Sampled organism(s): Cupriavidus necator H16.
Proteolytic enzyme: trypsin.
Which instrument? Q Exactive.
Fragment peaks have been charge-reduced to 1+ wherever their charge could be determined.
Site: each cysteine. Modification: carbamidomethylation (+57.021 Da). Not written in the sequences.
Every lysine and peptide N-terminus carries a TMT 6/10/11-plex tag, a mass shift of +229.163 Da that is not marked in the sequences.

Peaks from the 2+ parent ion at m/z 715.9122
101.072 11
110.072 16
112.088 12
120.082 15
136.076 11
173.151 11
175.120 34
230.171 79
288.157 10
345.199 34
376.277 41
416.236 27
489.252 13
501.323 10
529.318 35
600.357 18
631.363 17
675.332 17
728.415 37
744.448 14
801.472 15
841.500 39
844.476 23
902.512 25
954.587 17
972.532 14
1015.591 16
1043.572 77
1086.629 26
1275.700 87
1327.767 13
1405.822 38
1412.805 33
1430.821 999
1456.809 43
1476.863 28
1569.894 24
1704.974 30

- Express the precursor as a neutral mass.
  The neutral mass is 1429.810 Da, from (m/z − 1.00728) × 2.

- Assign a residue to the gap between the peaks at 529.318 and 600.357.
  Gap: 71.039 | Match: alanine (A) | Residue mass: 71.037

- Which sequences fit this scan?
  DAIAQILTNSR
Assignment confidence: confident, 99%

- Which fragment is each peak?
  y1	175.120
y8	902.512
y9	1015.591
y10	1086.629
b1	345.199
b2	416.236
b3	529.318
b4	600.357
b5	728.415
b6	841.500
b7	954.587
a3	501.323
p	1430.821
immonium Q	101.072
immonium R-NH3	112.088
cleaved tag	230.171

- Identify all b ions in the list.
  b1, b2, b3, b4, b5, b6 and b7.

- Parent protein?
  Fumarate hydratase class I (fumA, Q0K8Q6), residues 46 to 56.